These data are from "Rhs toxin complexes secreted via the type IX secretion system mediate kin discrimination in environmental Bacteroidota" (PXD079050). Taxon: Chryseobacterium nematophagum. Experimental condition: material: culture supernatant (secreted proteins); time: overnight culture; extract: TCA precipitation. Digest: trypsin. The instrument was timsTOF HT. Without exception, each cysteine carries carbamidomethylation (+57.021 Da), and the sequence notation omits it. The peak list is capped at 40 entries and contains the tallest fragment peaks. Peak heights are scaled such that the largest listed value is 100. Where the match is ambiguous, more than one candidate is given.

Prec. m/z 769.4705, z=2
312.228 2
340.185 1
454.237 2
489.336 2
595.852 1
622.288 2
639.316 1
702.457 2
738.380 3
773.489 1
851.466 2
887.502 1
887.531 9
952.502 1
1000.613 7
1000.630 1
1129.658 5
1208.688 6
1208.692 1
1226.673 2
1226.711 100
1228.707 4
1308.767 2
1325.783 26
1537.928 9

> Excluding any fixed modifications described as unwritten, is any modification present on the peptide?
No, none.

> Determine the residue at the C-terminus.
K, that is, lysine.

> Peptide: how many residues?
It has 14 residues.

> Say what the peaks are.
489.336 y4
702.457 y6 +NV
773.489 y7 +A
887.531 y8 +N
1000.613 y9 +I
1129.658 y10 +E
1226.711 y11 +P
1325.783 y12 +V
312.228 b3 +LVV
1208.692 y11-H2O
1537.928 p
340.185 internal-PEI

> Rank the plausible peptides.
LVVPEINANVLTKK
ID confidence: almost certain, 99%

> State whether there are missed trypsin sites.
Cleavage did not occur after K13; the total is 1.

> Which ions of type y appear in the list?
y4, y6, y7, y8, y9, y10, y11 and y12.

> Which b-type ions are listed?
b3.

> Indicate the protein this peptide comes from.
Aspartate-semialdehyde dehydrogenase (asd, A0A3M7LE45), residues 104 to 117.